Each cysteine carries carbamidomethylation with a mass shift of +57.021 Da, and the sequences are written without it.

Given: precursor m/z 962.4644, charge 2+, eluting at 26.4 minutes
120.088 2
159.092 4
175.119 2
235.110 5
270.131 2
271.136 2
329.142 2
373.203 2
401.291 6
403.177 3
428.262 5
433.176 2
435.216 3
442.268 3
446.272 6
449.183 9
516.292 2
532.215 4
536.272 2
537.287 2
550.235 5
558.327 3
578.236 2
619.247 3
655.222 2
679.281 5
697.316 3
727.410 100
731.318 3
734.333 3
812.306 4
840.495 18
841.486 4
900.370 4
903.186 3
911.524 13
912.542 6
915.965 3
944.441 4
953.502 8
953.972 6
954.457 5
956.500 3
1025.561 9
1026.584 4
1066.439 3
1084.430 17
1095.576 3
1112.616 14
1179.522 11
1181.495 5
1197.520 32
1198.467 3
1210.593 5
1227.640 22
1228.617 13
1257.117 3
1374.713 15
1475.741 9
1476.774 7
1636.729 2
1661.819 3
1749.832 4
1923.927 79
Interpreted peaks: 175.119 [y1], 401.291 [y3], 727.410 [y6], 840.495 [y7], 911.524 [y8], 1025.561 [y9], 1112.616 [y10], 1227.640 [y11], 1374.713 [y12], 1475.741 [y13], 1661.819 [y14], 449.183 [b3], 550.235 [b4], 1084.430 [b9], 1197.520 [b10], 1636.729 [b14], 1749.832 [b15], 1095.576 [y10-NH3], 1210.593 [y11-NH3], 532.215 [b4-H2O], 679.281 [b5-H2O], 1066.439 [b9-H2O], 1179.522 [b10-H2O], 235.110 [a2], 1923.927 [parent], 159.092 [imm W]
Best match: DFWTFDSNALPNDLIR
P(correct): 0.99
Mods: none | Elemental formula: C88H126N22O27 | Explained intensity: 74% | Bond coverage: 12 of 15 | Precursor neutral mass: 1922.914 Da

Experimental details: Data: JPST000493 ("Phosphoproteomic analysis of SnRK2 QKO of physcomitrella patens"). Experimental condition: organism: Physcomitrella patens. Proteins were digested with trypsin. The instrument used was TripleTOF 5600.